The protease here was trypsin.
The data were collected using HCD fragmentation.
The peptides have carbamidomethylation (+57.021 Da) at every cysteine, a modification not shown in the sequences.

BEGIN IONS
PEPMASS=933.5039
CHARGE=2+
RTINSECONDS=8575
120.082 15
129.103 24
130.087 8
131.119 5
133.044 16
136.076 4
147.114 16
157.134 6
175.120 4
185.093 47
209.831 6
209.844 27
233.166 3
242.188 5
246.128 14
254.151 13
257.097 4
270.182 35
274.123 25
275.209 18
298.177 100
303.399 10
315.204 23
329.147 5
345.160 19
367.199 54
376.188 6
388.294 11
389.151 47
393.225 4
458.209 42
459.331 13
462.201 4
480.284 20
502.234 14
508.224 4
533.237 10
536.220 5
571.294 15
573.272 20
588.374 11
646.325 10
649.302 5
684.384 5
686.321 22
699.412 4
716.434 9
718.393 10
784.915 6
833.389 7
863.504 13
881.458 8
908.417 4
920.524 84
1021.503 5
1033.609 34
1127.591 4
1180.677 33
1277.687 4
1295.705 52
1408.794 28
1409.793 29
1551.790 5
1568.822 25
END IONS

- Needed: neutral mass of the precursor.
  Multiplying (m/z − 1.00728) by 2 gives a neutral mass of 1864.993 Da.

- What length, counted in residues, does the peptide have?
  It has 16 residues.

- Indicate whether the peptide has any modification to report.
  The answer is yes: acetylation on the N-terminus.

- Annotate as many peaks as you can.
  * 147.114 = y1+ +K
* 275.209 = y2+ +K
* 388.294 = y3+ +L
* 459.331 = y4+ +A
* 588.374 = y5+ +E
* 716.434 = y6+ +Q
* 863.504 = y7+ +F
* 920.524 = y8+ +G
* 1033.609 = y9+ +L
* 1180.677 = y10+ +F
* 1295.705 = y11+ +D
* 1408.794 = y12+ +L
* 1568.822 = y13+ +C
* 784.915 = y13++
* 185.093 = b2+ +(+42.01)-AA
* 298.177 = b3+ +L
* 458.209 = b4+ +C
* 571.294 = b5+ +L
* 686.321 = b6+ +D
* 833.389 = b7+ +F
* 129.103 = y1-H2O+
* 130.087 = y1-NH3+
* 699.412 = y6-NH3+
* 1277.687 = y11-H2O+
* 1551.790 = y13-NH3+
* 270.182 = a3+
* 242.188 = int LK
* 246.128 = int LC-CO
* 274.123 = int LC
* 329.147 = int QEA
* 345.160 = int ALC
* 376.188 = int LDF
* 389.151 = int CLD
* 462.201 = int GFQE
* 502.234 = int LCLD
* 536.220 = int CLDF
* 120.082 = F immonium
* 133.044 = C(cam) immonium
* 1409.793 = y12+ isotope

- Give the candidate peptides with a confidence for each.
  (+42.01)-AALCLDFLGFQEALKK
Probability correct: 0.99

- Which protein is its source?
  Protein MIX23 (CG15881-RA, B5X542), residues 2 to 17 (not unique: other genes encoding it, 1).

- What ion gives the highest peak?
  At m/z 298.177 the ion is b3+, which denotes the first 3 residues (AAL), charge 1+.